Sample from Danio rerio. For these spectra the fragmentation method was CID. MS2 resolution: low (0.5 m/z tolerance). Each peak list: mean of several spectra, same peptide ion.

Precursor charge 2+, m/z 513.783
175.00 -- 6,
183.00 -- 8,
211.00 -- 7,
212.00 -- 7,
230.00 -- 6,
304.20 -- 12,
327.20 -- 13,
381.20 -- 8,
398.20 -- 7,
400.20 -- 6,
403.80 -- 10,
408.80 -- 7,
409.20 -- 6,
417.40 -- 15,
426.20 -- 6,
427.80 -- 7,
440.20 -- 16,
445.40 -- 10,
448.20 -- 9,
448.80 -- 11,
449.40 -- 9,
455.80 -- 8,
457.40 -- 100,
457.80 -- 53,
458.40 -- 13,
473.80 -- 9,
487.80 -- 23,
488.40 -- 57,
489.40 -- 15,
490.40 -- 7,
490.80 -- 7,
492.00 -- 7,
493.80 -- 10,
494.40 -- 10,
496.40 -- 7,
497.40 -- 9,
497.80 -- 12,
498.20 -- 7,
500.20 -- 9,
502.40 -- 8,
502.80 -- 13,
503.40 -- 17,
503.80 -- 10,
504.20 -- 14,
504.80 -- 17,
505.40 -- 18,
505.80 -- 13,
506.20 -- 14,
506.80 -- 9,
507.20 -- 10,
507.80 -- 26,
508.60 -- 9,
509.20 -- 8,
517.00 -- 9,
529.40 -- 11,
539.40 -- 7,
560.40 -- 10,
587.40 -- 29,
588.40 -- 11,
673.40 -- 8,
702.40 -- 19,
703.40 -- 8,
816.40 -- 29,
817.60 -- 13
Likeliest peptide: LPNDVAIER
Conf.: very strong, 99%
PTMs: none; Calculated mass: 1025.5506 Da; Bond coverage: 8 of 8; Order not shown by the fragments: none
Annotation: 457.40 y8++, 488.40 y4+, 587.40 y5+, 816.40 y7+, 702.40 y6+, 504.80 p-H2O++, 440.20 b4+, 417.40 y3+, 489.40 y4+ iso1, 817.60 y7+ iso1, 304.20 y2+, 588.40 y5+ iso1, 703.40 y6+ iso1, 408.80 y7++, 539.40 b5+, 175.00 y1+, 400.20 y3-NH3+